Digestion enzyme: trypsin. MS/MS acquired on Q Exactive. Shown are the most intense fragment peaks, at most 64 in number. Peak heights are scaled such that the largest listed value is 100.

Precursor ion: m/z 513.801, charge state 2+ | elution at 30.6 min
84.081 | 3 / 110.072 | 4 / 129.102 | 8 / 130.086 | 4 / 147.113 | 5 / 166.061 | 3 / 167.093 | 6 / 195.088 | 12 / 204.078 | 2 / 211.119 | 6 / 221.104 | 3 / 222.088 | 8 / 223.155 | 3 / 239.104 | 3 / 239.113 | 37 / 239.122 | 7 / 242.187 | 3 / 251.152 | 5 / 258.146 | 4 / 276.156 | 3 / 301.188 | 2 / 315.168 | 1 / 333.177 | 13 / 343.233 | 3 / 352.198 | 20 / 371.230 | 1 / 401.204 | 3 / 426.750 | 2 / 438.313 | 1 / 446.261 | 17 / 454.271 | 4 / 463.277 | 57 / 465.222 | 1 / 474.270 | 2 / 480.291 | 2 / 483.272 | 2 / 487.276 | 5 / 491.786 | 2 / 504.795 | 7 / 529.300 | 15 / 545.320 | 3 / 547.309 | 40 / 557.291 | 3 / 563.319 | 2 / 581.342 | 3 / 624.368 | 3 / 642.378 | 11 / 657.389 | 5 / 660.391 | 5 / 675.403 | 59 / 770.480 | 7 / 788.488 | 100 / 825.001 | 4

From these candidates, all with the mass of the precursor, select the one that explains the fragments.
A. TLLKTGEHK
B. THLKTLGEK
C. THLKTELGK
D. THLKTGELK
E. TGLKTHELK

Pick B, THLKTLGEK. b and y ions with a match: 2 for A, 12 for B, 10 for C, 10 for D and 3 for E.

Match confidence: near certain
Annotation: immonium K-17 (84.081); immonium H (110.072); y1-18 (129.102); y1-17 (130.086); y1 (147.113); a2 (211.119); b2-18 (221.104); int. HL-28 (223.155); b2 (239.113); int. LK (242.187); int. HL (251.152); y2-18 (258.146); y2 (276.156); y3-18 (315.168); y3 (333.177); int. LKT (343.233); b3 (352.198); int. TLGE (401.204); y4 (446.261); y8-18(2+) (454.271); y8(2+) (463.277); b4 (480.291); prec-18(2+) (504.795); y5-18 (529.300); y5 (547.309); b5 (581.342); y6-18 (657.389); y6 (675.403); y7-18 (770.480); y7 (788.488)